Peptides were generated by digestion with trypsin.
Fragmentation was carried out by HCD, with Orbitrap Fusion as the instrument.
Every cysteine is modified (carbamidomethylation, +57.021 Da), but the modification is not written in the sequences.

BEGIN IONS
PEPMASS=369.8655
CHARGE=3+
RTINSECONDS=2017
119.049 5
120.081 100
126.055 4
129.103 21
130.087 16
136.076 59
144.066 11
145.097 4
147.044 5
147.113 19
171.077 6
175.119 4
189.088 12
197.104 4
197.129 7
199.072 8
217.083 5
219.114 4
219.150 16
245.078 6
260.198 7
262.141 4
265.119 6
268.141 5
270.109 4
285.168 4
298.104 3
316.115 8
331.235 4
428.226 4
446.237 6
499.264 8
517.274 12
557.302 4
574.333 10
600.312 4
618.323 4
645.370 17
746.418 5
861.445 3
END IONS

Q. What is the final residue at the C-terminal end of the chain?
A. Lysine, K.

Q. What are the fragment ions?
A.
120.081,Imm-F
129.103,y_1-H2O
130.087,y_1-NH3
147.113,y_1
189.088,internal-DT-CO
199.072,internal-DT-H2O
217.083,internal-DT
219.150,a_2
262.141,y_2
285.168,internal-AGR
428.226,internal-GRVD
557.302,y_5-NH3
574.333,y_5
645.370,y_6
746.418,y_7
861.445,y_8

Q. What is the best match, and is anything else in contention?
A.
  FVDTAGRVDK (very strong)

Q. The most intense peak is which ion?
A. For m/z 120.081, the assignment is Imm-F: the immonium ion of phenylalanine.

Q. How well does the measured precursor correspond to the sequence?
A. Computed m/z 369.8646, giving +2.4 ppm error.

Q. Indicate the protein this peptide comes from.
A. Large ribosomal subunit protein bL31 (rpmE, Q8RG36), residues 62 to 71.

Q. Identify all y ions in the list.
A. y1, y2, y5, y6, y7 and y8.